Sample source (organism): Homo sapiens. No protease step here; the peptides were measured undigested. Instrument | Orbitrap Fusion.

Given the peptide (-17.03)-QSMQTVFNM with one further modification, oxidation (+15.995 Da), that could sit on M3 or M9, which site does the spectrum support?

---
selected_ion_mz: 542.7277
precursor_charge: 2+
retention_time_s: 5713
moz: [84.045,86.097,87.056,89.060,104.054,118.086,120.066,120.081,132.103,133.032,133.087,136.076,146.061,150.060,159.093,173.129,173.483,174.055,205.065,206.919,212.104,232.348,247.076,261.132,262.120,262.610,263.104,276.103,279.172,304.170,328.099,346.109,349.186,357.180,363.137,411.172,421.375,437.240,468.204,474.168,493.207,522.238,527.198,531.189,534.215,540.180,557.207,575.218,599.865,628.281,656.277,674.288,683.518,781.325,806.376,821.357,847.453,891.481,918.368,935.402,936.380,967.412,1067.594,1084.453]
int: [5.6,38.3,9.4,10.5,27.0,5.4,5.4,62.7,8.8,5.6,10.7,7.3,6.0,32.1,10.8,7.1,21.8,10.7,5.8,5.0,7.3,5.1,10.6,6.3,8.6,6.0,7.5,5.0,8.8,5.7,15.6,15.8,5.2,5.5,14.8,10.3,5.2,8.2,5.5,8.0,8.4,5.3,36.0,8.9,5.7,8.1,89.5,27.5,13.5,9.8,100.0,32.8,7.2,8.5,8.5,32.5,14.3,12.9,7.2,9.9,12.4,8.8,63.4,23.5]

The modification is assigned to M3: (-17.03)-QSM(+15.99)QTVFNM. Take y1 at 150.060, b6 at 674.288 and b7 at 821.357: this evidence fits M3 and not M9.

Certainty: 0.99
What each peak is: 656.277: b6-H2O | 557.207: b5-H2O | 120.081: Imm-F | 674.288: b6 | 821.357: b7 | 150.060: y1 | 575.218: b5 | 104.054: Imm-M | 1084.453: prec | 346.109: b3 | 328.099: b3-H2O | 363.137: int SM(+15.99)Q | 247.076: y2-NH3 | 411.172: y3 | 935.402: b8 | 87.056: Imm-N | 262.120: int FN | 474.168: b4 | 918.368: b8-NH3 | 534.215: prec-NH3 2+ | 84.045: a1 | 276.103: int M(+15.99)Q